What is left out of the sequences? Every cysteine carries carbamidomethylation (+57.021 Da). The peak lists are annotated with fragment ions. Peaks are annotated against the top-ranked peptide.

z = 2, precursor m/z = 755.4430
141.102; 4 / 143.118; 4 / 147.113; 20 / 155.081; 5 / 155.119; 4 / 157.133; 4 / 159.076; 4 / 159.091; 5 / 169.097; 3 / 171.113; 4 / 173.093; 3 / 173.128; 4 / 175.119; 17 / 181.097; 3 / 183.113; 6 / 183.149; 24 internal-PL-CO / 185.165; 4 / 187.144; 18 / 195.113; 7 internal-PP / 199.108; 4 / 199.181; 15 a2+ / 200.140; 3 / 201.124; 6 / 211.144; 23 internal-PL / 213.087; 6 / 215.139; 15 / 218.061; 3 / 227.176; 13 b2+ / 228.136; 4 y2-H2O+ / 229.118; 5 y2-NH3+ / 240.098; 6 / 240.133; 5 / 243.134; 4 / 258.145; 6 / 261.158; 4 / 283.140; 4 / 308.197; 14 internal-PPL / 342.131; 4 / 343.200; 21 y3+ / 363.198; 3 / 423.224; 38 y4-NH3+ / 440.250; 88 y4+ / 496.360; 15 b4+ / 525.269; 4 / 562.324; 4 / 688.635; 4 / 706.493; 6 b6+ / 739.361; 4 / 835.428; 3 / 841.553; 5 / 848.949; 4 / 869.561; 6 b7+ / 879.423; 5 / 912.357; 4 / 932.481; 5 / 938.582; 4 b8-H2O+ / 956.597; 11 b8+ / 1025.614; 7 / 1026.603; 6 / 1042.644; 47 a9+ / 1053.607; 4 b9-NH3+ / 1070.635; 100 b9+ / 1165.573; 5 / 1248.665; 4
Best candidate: ILIRPLYSNPPLN, 0.99
PTMs: none
Theoretical neutral mass: 1508.8715 Da
Matched intensity: 64%
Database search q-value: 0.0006
Neutral mass: 1508.871 Da

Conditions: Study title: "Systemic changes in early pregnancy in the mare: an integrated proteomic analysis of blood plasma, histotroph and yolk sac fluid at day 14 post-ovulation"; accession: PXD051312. The origin of the sample is Equus caballus. The protein sample was treated with trypsin for digestion. The technique used to fragment the peptides was HCD.